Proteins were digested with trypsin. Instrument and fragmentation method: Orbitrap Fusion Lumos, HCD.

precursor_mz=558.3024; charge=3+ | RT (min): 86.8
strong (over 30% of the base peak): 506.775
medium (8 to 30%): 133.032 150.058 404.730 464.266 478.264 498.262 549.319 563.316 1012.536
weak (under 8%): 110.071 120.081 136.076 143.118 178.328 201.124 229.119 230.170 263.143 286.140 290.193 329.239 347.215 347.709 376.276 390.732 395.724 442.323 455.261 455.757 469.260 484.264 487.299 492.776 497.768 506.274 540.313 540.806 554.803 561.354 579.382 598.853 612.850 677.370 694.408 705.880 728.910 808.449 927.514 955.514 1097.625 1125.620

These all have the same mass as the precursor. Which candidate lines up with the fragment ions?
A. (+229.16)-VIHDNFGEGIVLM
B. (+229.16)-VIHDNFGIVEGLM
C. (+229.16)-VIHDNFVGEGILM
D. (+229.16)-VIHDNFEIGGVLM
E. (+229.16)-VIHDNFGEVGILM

Candidate B. Matched ions (b and y): 15 for A, 19 for B, 13 for C, 13 for D and 15 for E.

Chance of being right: 0.99
Annotation: {"immonium H": 110.071, "immonium F": 120.081, "y1": 150.058, "int. VE-CO": 201.124, "int. VE": 229.119, "tag ion": 230.170, "y2": 263.143, "int. VEG": 286.140, "b3++": 290.193, "b1": 329.239, "b4++": 347.709, "b5-H2O++": 395.724, "b5++": 404.730, "b2": 442.323, "b6-H2O++": 469.260, "b6++": 478.264, "b7-H2O++": 497.768, "b7-NH3++": 498.262, "b7++": 506.775, "b8-NH3++": 554.803, "b8++": 563.316, "b3": 579.382, "b9++": 612.850, "b10++": 677.370, "b4": 694.408, "b11++": 705.880, "b5": 808.449, "b6": 955.514, "b7": 1012.536, "a8": 1097.625, "b8": 1125.620}